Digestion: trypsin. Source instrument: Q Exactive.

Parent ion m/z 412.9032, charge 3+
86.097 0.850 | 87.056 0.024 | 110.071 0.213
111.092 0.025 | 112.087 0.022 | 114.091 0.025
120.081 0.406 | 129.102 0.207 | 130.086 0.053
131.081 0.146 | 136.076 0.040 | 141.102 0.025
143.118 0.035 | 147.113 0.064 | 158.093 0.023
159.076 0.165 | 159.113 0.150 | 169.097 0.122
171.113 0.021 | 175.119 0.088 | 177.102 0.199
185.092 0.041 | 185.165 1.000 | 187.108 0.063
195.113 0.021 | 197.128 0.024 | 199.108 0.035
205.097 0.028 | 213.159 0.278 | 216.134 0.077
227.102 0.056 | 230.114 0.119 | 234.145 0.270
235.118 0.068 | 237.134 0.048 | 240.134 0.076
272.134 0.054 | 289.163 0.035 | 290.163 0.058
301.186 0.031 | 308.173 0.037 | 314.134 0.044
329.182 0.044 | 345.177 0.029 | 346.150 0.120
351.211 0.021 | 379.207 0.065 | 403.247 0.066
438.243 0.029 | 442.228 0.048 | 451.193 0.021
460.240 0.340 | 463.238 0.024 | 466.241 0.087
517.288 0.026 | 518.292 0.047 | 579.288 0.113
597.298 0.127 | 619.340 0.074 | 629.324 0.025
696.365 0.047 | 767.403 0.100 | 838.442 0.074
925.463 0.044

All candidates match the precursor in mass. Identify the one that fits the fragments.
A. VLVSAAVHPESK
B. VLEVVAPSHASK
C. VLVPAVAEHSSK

Result: A, VLVSAAVHPESK. The b and y ions that match come to 10 for A, 3 for B and 5 for C.

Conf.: 99%
Peak labels: 86.10 -> L/I immonium | 110.07 -> H immonium | 129.10 -> y1-H2O | 130.09 -> y1-NH3 | 131.08 -> int(SA-CO) | 143.12 -> int(AV-CO) | 147.11 -> y1 | 159.08 -> int(SA) | 159.11 -> int(VS-CO) | 169.10 -> int(VS-H2O) | 171.11 -> int(AV) | 185.17 -> a2 | 187.11 -> int(VS) | 199.11 -> int(PE-CO) | 213.16 -> b2 | 216.13 -> y2-H2O | 227.10 -> int(PE) | 230.11 -> int(SAA) | 234.15 -> y2 | 235.12 -> int(HP) | 237.13 -> int(VH) | 308.17 -> int(AVH) | 314.13 -> int(PES) | 329.18 -> int(VSAA) | 345.18 -> y3-H2O | 379.21 -> int(AAVH) | 442.23 -> y4-H2O | 451.19 -> int(HPES) | 460.24 -> y4 | 463.24 -> y9++ | 579.29 -> y5-H2O | 597.30 -> y5 | 696.37 -> y6 | 767.40 -> y7 | 838.44 -> y8 | 925.46 -> y9